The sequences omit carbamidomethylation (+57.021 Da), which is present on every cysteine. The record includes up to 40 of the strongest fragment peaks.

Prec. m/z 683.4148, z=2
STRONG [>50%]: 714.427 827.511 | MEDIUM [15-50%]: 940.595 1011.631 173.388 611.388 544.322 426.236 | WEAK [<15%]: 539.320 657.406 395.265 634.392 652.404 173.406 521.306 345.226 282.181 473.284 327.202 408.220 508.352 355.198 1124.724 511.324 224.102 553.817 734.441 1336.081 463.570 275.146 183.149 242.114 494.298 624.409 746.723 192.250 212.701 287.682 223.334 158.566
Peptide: GSPLALLGLAQGLR (prob. 0.99)
Molecular formula: C61H108N18O17
Precursor mass error: +0.8 ppm
Matched intensity: 83%
Bonds covered: 10 of 13
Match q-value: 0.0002
Protein match: Transketolase C-terminal domain-containing protein (FEAC_09690, A0A0D8FYA3)
Protein positions: 44-57
Taxon: Ferrimicrobium acidiphilum
Neutral mass: 1364.815 Da
Order not shown by the fragments: G1-S2, G12-R14
Labelled peaks:
mz,ion
345.226,y(3)
473.284,y(4)
544.322,y(5)
657.406,y(6)
714.427,y(7)
827.511,y(8)
940.595,y(9)
1011.631,y(10)
1124.724,y(11)
611.388,y(12) 2+
242.114,b(3)
355.198,b(4)
426.236,b(5)
539.320,b(6)
652.404,b(7)
224.102,b(3)-H2O
521.306,b(6)-H2O
634.392,b(7)-H2O
327.202,a(4)
511.324,a(6)
624.409,a(7)
282.181,int(PLA)
395.265,int(PLAL)
508.352,int(PLALL)

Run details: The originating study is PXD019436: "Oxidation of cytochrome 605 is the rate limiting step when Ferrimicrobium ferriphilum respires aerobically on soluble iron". Sample source (organism): Ferrimicrobium acidiphilum DSM 19497. The sample: run type: fraction series; strain: DSM 19497; material: cells; fraction: basic reverse phase fraction 07. Proteolytic enzyme: trypsin. The instrument was Orbitrap Fusion, and the fragmentation method was HCD.